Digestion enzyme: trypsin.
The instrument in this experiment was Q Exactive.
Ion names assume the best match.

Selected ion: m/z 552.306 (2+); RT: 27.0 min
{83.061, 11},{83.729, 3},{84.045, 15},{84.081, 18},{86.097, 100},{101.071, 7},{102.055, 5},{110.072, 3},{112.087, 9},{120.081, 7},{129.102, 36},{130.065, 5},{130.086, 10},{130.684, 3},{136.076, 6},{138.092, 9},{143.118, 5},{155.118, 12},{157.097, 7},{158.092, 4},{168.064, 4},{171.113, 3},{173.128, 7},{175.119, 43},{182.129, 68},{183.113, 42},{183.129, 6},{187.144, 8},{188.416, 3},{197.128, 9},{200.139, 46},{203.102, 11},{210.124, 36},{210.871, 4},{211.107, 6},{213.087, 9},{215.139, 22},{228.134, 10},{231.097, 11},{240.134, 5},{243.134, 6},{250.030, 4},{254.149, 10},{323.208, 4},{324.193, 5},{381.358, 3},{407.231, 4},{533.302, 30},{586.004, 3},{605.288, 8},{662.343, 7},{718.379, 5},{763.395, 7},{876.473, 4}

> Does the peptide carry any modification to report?
The answer is no.

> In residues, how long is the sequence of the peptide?
Residue count: 10.

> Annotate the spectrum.
immonium E-H2O 84.045; immonium L/I 86.097; a1 101.071; immonium E 102.055; immonium R-NH3 112.087; y1-NH3 158.092; y1 175.119; int(LT-CO) 187.144; int(LT-H2O) 197.128; a2 200.139; int(TE-CO) 203.102; b2-H2O 210.124; b2-NH3 211.107; int(TE-H2O) 213.087; int(LT) 215.139; b2 228.134; int(TE) 231.097; b3-H2O 323.208; b3-NH3 324.193; y5 533.302; y6 662.343; y7 763.395; y8 876.473

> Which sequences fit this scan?
QVLTEGTSIR, almost certain, 99%

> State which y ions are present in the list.
y1, y5, y6, y7 and y8.

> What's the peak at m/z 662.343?
What appears at m/z 662.343 is y6, namely the last 6 residues (EGTSIR), charge 1+.

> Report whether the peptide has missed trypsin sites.
Count: 0.

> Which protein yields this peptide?
DNA-binding response regulator (BG04_2612, A0A0B6AME3), residues 123 to 132.